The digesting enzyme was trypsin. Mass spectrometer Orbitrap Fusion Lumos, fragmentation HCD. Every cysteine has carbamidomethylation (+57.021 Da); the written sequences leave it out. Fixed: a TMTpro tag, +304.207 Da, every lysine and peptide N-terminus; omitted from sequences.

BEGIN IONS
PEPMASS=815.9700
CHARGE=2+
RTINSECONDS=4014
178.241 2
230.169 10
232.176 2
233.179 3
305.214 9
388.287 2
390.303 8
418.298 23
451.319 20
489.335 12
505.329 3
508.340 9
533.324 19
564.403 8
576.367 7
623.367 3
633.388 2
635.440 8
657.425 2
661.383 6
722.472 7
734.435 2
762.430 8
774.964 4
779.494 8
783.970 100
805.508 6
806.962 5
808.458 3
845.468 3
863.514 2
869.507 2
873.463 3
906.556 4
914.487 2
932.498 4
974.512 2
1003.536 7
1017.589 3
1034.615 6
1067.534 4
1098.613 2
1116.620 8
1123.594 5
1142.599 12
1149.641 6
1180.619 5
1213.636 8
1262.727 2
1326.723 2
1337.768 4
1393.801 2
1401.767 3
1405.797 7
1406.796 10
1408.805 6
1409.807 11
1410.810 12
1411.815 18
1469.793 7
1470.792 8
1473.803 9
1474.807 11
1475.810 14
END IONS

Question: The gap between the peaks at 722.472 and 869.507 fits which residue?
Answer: The spacing of 147.035 matches methionine (M) with oxidation, whose residue mass is 147.035.

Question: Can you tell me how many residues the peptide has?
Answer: It contains 9 residues.

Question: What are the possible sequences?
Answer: LDQTM(ox)SALK
Confidence in the match: 0.99

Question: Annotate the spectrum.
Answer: 451.319 [y1] | 564.403 [y2] | 635.440 [y3] | 722.472 [y4] | 869.507 [y5] | 1098.613 [y7] | 1213.636 [y8] | 418.298 [b1] | 533.324 [b2] | 661.383 [b3] | 762.430 [b4] | 1067.534 [b7] | 1180.619 [b8] | 805.508 [y5-CH4SO] | 906.556 [y6-CH4SO] | 1034.615 [y7-CH4SO] | 1149.641 [y8-CH4SO] | 845.468 [b5-CH4SO] | 932.498 [b6-CH4SO] | 1003.536 [b7-CH4SO] | 1116.620 [b8-CH4SO] | 390.303 [a1] | 505.329 [a2] | 633.388 [a3] | 734.435 [a4] | 783.970 [precursor-CH4SO^2] | 806.962 [precursor-H2O^2] | 305.214 [intact tag]

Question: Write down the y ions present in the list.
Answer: y1, y2, y3, y4, y5, y7 and y8.

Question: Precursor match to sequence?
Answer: Calculation gives m/z 815.9701, hence an error of -0.1 ppm.

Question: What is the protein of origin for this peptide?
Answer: SLAIN motif-containing protein 2 (SLAIN2, Q9P270), residues 174 to 182.

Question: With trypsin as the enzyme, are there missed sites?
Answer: Zero.